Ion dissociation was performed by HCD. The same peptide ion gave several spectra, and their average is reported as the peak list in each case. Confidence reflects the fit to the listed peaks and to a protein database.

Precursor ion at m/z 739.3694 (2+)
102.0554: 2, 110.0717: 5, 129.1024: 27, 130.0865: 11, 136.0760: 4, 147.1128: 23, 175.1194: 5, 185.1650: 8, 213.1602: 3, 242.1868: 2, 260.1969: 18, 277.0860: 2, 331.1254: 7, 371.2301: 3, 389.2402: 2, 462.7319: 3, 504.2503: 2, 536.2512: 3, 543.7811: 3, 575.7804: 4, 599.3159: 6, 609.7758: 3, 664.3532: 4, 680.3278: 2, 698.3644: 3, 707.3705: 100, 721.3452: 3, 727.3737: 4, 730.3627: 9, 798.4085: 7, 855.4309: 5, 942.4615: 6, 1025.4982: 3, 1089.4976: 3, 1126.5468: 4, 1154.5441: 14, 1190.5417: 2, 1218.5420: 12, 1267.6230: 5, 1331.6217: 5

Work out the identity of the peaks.
147.1128 [y1 +K], 260.1969 [y2 +L], 389.2402 [y3 +E], 680.3278 [y6 +GSM[+15.9949]], 575.7804 [y10++], 213.1602 [b2 +VI], 599.3159 [b5 +DRD], 727.3737 [b6 +Q], 798.4085 [b7 +A], 855.4309 [b8 +G], 942.4615 [b9 +S], 1089.4976 [b10 +M[+15.9949]], 1218.5420 [b11 +E], 609.7758 [b11++], 1331.6217 [b12 +L], 129.1024 [y1-H2O], 130.0865 [y1-NH3], 242.1868 [y2-H2O], 371.2301 [y3-H2O], 543.7811 [y10-CH4SO++], 462.7319 [b9-H2O++], 1025.4982 [b10-CH4SO], 536.2512 [b10-H2O++], 1154.5441 [b11-CH4SO], 1267.6230 [b12-CH4SO], 185.1650 [a2], 1190.5417 [a11], 707.3705 [prec-CH4SO++], 730.3627 [prec-H2O++], 277.0860 [int. M[+15.9949]E], 102.0554 [imm. E]

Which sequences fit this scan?
VIDRDQAGSM[+15.9949]ELK - high, 99%

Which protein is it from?
Sulfate adenylyltransferase subunit 2 (cysD, P21156), residues 284 to 296.

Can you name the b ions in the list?
b2, b5, b6, b7, b8, b9, b10, b11 and b12.

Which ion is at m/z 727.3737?
The signal at m/z 727.3737 is annotated b6: the first 6 residues (VIDRDQ), charge 1+.

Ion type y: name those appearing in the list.
y1, y2, y3, y6 and y10.